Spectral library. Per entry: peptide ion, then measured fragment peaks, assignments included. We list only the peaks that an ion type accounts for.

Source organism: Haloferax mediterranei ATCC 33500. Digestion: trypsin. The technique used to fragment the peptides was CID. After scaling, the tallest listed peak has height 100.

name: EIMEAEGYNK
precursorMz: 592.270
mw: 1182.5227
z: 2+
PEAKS
86.095;12 [imm. L/I]
102.054;23 [a1]
104.051;67 [imm. M]
129.104;6 [y1-H2O]
136.073;7 [imm. Y]
187.069;8 [int(EG)]
215.140;100 [a2]
225.123;14 [b2-H2O]
243.131;52 [b2]
261.089;25 [int(ME)]
261.153;18 [y2]
332.127;26 [int(MEA)]
462.195;12 [y8-H2O++]
471.203;28 [y8++]
481.241;14 [y4]
485.210;19 [b4-H2O]
503.213;11 [b4]
527.748;11 [y9++]
556.241;13 [b5-H2O]
610.282;28 [y5]
681.322;47 [y6]
792.362;7 [y7-H2O]
810.362;49 [y7]
941.402;35 [y8]
Assignment confidence: 0.99

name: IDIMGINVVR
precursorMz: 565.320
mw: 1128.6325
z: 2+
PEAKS
72.083;6 [imm. V]
86.095;100 [imm. L/I]
175.121;10 [y1]
201.121;14 [a2]
229.120;29 [b2]
245.129;6 [int(IM)]
342.201;31 [b3]
451.264;9 [y8++]
473.237;10 [b4]
487.295;9 [y4]
600.379;9 [y5]
657.407;20 [y6]
788.441;14 [y7]
901.527;10 [y8]
1016.552;10 [y9]
Assignment confidence: 0.99

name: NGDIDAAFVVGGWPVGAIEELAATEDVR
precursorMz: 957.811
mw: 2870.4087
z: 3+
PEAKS
70.065;30 [imm. P]
72.080;22 [imm. V]
86.097;60 [imm. L/I]
159.090;54 [imm. W]
172.068;17 [b2]
175.118;38 [y1]
254.151;23 [int(PVG)]
274.187;65 [y2]
287.097;42 [b3]
325.187;25 [int(PVGA)]
372.187;27 [y3-NH3]
389.211;22 [y3]
400.187;18 [b4]
438.271;19 [int(PVGAI)]
518.253;37 [y4]
619.302;77 [y5]
640.261;21 [b7-NH3]
657.291;28 [b7]
690.338;100 [y6]
761.381;86 [y7]
785.412;77 [y15++]
804.347;29 [b8]
874.464;29 [y8]
903.421;47 [b9]
984.991;14 [y19++]
985.477;23 [b10-NH3]
1002.494;42 [b10]
1003.494;49 [y9]
1132.547;39 [y10]
1302.607;30 [b13]
1373.689;16 [y13]
1569.798;25 [y15]
Assignment confidence: 0.99